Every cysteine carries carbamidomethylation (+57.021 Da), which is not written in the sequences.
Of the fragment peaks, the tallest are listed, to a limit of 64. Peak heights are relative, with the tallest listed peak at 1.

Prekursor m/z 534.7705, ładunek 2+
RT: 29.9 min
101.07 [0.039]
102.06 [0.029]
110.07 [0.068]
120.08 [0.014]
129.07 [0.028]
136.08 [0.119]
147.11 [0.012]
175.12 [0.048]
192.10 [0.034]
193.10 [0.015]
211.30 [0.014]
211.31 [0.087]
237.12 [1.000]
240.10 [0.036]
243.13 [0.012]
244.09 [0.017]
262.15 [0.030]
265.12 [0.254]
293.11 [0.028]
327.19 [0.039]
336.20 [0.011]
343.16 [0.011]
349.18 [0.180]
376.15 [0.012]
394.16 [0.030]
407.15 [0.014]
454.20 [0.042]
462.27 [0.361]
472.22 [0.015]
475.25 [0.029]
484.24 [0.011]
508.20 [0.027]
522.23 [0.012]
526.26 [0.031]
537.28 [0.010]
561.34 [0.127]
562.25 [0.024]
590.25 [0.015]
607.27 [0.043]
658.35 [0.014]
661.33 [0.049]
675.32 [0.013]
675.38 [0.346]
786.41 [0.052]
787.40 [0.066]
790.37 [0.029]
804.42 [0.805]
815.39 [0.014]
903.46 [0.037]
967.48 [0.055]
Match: TYENVLSSR
Certainty: 99%
Mods: none; Theoretical neutral mass: 1067.5247 Da; Precursor error: +1.6 ppm; Share of listed intensity explained: 84%; Residues the ladder does not order: none
Marked peaks: 102.06 is E immonium, 136.08 is Y immonium, 175.12 is y1, 237.12 is a2, 244.09 is internal EN, 262.15 is y2, 265.12 is b2, 293.11 is internal YE, 343.16 is internal ENV, 349.18 is y3, 376.15 is b3-H2O, 394.16 is b3, 407.15 is internal YEN, 462.27 is y4, 484.24 is y8²⁺, 508.20 is b4, 526.26 is prec-NH3²⁺, 561.34 is y5, 590.25 is b5-NH3, 607.27 is b5, 658.35 is y6-NH3, 675.38 is y6, 786.41 is y7-H2O, 787.40 is y7-NH3, 804.42 is y7, 967.48 is y8

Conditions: Organism: Homo sapiens. Digestion: trypsin. Precursors were fragmented using HCD.